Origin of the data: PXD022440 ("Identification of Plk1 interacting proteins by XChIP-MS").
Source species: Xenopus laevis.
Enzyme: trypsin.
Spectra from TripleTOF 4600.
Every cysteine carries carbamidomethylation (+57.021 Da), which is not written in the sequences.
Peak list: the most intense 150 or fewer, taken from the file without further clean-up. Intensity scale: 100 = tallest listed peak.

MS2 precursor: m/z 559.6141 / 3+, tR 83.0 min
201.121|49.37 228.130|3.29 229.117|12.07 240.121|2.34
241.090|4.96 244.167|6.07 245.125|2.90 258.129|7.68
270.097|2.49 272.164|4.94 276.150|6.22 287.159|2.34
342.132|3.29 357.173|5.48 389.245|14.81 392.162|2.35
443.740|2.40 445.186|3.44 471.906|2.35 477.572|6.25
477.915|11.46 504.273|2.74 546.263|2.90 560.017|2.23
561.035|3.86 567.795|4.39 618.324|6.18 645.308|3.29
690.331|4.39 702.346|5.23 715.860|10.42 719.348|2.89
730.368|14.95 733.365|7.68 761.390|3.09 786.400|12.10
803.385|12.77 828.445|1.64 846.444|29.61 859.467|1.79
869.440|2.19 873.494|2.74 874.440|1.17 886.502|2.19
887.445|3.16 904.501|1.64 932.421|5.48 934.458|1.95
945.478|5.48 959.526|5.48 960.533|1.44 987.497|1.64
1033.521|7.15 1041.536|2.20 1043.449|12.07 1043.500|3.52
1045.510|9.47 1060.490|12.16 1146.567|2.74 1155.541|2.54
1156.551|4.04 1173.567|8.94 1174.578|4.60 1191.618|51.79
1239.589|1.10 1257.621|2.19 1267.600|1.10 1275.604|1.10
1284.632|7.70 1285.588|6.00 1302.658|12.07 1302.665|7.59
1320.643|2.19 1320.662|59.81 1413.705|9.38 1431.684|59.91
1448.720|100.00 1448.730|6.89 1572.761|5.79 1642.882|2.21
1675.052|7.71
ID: DLQEGTFRPEDLEK
Certainty: 0.99
PTMs: none | Theoretical neutral mass: 1675.8053 Da | Precursor mass error: +9.0 ppm | Share of listed intensity explained: 52% | Backbone bonds with an ion: 10 of 13 | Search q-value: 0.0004 | From protein: Large ribosomal subunit protein mL41A (mrpl41-a, Q6DJI4) | Protein positions: 101-114 | Taxon: Xenopus laevis | Observed mass: 1675.820 Da | Order taken from the database: D1-L2, P9-E10, E13-K14
Peaks accounted for:
1448.720,y12
1431.684,y12-NH3
1191.618,y10
201.121,a2
730.368,y6
389.245,y3
229.117,b2
1302.658,y11-H2O
715.860,y12-H2O^2
1173.567,b10
1033.521,y8
276.150,y2
357.173,b3
1174.578,b10 M+1
567.795,y9^2
1156.551,b10-NH3
342.132,internal PED
504.273,y4
1155.541,b10-H2O
443.740,y7^2
869.440,y7-NH3
1320.643,y11